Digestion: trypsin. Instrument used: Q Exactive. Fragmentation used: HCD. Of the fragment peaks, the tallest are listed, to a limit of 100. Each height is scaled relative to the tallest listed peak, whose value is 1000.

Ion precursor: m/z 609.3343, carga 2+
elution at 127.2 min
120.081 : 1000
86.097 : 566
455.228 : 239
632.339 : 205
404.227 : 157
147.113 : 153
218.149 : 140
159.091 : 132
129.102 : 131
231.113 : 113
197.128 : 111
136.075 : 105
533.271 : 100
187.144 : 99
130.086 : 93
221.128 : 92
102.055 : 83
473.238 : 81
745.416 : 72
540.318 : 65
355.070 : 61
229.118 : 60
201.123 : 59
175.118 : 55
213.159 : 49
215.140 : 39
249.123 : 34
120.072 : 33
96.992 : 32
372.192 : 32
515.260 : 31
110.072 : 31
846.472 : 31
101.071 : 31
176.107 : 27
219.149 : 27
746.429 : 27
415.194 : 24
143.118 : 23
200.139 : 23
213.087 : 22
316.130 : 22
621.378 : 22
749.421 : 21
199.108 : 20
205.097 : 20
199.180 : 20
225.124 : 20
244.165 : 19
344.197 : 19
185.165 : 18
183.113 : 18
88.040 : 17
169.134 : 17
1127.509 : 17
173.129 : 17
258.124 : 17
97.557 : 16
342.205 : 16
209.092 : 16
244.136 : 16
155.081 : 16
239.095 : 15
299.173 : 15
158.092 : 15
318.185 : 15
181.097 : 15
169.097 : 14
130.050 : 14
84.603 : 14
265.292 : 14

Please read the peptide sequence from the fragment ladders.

Converting the precursor at m/z 609.3343 (2+) to neutral mass gives 1216.654 Da.

Here is the y series, read from the C-terminus and starting from water plus a proton (19.018):
y1 147.113: +128.095 = K
y2 218.149: +71.036 = A
y3 404.227: +186.078 = W
y4 533.271: +129.044 = E
y5 632.339: +99.068 = V
y6 745.416: +113.077 = L/I
y7 846.472: +101.056 = T
Last y ion to whole peptide (MH+): 371.19 = a stretch that the mass alone does not identify

b ladder from the N-terminus, baseline proton = 1.007:
b? 225.124: +224.117 = a stretch that the mass alone does not identify
b? 372.192: +147.068 = F
b? 473.238: +101.046 = T

So far the sequence reads <224.117>FTLVEWAK, with masses in place of the unread parts. Leu and Ile weigh the same, so both are written L.

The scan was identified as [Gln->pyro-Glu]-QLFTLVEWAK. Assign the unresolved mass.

Gap 224.117 -> [Gln->pyro-Glu]-QL (224.116)
Total: 1216.649 Da calculated, 1216.654 Da from the precursor.

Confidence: 99%
Peak assignments:
  86.10 immonium L/I
  101.07 immonium Q
  102.06 immonium E
  120.08 immonium F
  129.10 y1-H2O
  130.09 y1-NH3
  147.11 y1
  159.09 immonium W
  185.17 int(LV-CO)
  187.14 int(TL-CO)
  197.13 a2
  200.14 y2-H2O
  201.12 y2-NH3
  213.16 int(LV)
  215.14 int(TL)
  218.15 y2
  221.13 int(FT-CO)
  225.12 b2
  229.12 int(VE)
  231.11 int(FT-H2O)
  249.12 int(FT)
  258.12 int(WA)
  316.13 int(EW)
  344.20 a3
  372.19 b3
  404.23 y3
  415.19 int(VEW)
  455.23 b4-H2O
  473.24 b4
  515.26 y4-H2O
  533.27 y4
  632.34 y5
  745.42 y6
  846.47 y7